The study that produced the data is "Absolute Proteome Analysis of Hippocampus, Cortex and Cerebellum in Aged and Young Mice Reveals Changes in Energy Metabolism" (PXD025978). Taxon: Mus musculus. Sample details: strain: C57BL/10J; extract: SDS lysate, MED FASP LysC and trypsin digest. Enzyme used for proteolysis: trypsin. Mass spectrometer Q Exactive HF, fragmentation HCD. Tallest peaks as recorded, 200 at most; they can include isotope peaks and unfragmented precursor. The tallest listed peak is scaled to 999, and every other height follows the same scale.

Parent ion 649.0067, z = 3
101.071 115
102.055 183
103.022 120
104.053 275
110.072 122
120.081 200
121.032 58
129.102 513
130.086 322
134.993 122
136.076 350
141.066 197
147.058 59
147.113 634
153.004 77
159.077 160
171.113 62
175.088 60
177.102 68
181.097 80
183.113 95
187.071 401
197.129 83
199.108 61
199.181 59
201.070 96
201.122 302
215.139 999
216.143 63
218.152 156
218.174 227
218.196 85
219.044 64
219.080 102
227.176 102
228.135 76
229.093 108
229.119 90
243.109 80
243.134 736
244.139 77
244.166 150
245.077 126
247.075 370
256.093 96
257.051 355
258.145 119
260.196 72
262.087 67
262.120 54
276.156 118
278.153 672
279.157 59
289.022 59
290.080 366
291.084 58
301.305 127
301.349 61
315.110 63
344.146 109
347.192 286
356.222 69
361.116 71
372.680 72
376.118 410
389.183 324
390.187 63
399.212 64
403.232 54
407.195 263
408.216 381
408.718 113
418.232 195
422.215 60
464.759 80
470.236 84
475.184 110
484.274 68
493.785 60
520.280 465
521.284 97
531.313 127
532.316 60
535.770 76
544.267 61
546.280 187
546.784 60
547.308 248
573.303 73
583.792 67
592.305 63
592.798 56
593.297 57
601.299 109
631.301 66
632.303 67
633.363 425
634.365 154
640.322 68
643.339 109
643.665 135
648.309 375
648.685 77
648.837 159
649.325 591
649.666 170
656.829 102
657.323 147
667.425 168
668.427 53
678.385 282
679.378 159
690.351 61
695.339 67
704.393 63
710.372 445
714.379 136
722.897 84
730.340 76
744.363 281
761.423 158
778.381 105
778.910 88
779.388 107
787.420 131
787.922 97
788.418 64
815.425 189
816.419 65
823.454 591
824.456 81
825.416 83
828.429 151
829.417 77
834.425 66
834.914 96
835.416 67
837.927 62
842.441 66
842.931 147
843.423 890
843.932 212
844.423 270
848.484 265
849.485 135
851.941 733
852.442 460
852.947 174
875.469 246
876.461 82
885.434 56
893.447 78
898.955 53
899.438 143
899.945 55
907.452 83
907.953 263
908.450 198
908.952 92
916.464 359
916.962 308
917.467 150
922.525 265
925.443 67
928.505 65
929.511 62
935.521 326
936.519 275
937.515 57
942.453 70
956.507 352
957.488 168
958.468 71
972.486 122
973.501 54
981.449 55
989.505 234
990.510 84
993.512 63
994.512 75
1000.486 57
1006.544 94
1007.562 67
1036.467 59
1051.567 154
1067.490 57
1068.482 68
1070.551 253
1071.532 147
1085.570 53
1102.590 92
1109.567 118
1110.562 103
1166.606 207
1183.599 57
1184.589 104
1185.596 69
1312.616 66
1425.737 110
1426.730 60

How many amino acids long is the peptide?
Peptide length = 16 residues.

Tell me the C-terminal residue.
It is lysine (K).

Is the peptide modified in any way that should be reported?
No modification to report.

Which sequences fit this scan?
#1 LEEERSVLNNQLLEMK - confident

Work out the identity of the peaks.
101.07 = imm. Q, 102.06 = imm. E, 104.05 = imm. M, 129.10 = y1-H2O, 130.09 = y1-NH3, 147.11 = y1, 199.18 = internal LL-CO, 215.14 = a2, 216.14 = a2 M+1, 227.18 = internal LL, 228.14 = internal LN, 229.09 = internal NN, 243.11 = internal NQ, 243.13 = b2, 244.14 = internal RS, 278.15 = y2, 279.16 = y2 M+1, 372.68 = b6^2+, 389.18 = y3-H2O, 390.19 = y3-H2O M+1, 407.20 = y3, 422.22 = b7^2+, 470.24 = b8-NH3^2+, 484.27 = internal QLLE, 520.28 = y4, 521.28 = y4 M+1, 535.77 = b9^2+, 583.79 = b10-H2O^2+, 592.80 = b10^2+, 593.30 = b10^2+ M+1, 633.36 = y5, 634.37 = y5 M+1, 643.34 = precursor-NH3^3+, 656.83 = b11^2+, 657.32 = b5, 714.38 = y12-NH3^2+, 722.90 = y12^2+, 744.36 = b6, 761.42 = y6, 778.91 = y13-NH3^2+, 787.42 = y13^2+, 787.92 = y13^2+ M+1, 788.42 = y13^2+ M+2, 815.43 = a7, 825.42 = b7-H2O, 834.43 = b14^2+, 842.93 = y14-H2O^2+, 843.42 = b7, 844.42 = b7 M+1, 851.94 = y14^2+, 852.44 = y14^2+ M+1, 852.95 = y14^2+ M+2, 875.47 = y7, 907.45 = y15-H2O^2+, 907.95 = y15-NH3^2+, 908.45 = y15-NH3^2+ M+1, 908.95 = y15-NH3^2+ M+2, 916.46 = y15^2+, 916.96 = y15^2+ M+1, 917.47 = y15^2+ M+2, 928.51 = a8, 929.51 = a8 M+1, 956.51 = b8, 972.49 = y8-NH3, 989.51 = y8, 990.51 = y8 M+1, 1070.55 = b9, 1085.57 = y9-NH3, 1102.59 = y9, 1184.59 = b10, 1185.60 = b10 M+1, 1425.74 = b12, 1426.73 = b12 M+1